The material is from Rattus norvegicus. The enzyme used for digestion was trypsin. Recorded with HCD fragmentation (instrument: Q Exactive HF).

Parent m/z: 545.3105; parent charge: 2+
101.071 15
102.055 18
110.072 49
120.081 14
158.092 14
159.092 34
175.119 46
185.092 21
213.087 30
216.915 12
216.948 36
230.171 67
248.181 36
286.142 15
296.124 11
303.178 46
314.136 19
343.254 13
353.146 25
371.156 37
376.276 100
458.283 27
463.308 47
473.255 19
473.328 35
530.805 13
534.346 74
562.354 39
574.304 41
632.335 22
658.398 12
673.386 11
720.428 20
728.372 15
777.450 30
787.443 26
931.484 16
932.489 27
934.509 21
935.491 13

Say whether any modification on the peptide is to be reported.
Yes. What should be reported: a TMT 6/10/11-plex tag on the N-terminus.

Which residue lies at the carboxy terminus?
Arginine, symbol R.

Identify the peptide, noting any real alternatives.
[TMT6plex]-LDLSEQR (very strong)

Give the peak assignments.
{"Imm-Q": 101.071, "Imm-E": 102.055, "y1-NH3": 158.092, "y1": 175.119, "tag ion": 230.171, "y2": 303.178, "b1": 343.254, "b2": 458.283, "y5": 632.335, "b4": 658.398, "b5": 787.443}

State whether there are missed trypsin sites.
No site was missed.